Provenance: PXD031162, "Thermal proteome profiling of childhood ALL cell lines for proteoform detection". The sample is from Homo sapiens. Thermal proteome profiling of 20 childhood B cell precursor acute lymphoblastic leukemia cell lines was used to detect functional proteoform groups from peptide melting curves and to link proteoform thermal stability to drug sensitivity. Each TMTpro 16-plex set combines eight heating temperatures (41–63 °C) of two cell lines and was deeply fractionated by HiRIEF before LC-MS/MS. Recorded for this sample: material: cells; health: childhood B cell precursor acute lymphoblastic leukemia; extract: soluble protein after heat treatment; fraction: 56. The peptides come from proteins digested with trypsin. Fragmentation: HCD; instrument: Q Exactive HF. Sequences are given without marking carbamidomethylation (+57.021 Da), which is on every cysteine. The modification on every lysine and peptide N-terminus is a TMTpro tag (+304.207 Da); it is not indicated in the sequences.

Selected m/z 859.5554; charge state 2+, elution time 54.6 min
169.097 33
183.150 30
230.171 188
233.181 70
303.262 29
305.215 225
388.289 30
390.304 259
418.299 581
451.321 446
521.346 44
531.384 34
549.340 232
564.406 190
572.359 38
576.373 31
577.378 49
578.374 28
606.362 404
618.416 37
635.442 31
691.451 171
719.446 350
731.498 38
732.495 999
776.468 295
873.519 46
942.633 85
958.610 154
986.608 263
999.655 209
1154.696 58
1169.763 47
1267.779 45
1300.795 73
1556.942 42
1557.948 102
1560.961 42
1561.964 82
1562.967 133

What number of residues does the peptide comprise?
11 residues.

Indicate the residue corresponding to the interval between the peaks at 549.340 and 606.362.
Between the peaks lies a gap of 57.022, matching glycine (G), for which the residue mass is 57.021.

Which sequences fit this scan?
IMGIGPIPAIK
Estimated probability: 90%

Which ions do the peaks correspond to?
732.495 → y4
418.299 → b1
451.321 → y1
606.362 → b3
719.446 → b4
776.468 → b5
986.608 → b7
390.304 → a1
549.340 → b2
305.215 → tag ion
999.655 → y7
564.406 → y2
691.451 → a4
958.610 → a7
942.633 → y6
1300.795 → y10
1154.696 → b9
1169.763 → y9
873.519 → b6
1267.779 → b10
521.346 → a2
618.416 → y3-NH3
169.097 → int PA
635.442 → y3

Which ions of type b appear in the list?
b1, b2, b3, b4, b5, b6, b7, b9 and b10.

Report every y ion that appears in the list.
y1, y2, y3, y4, y6, y7, y9 and y10.

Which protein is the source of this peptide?
Acetyl-CoA acetyltransferase, cytosolic (ACAT2, Q9BWD1), residues 292 to 302.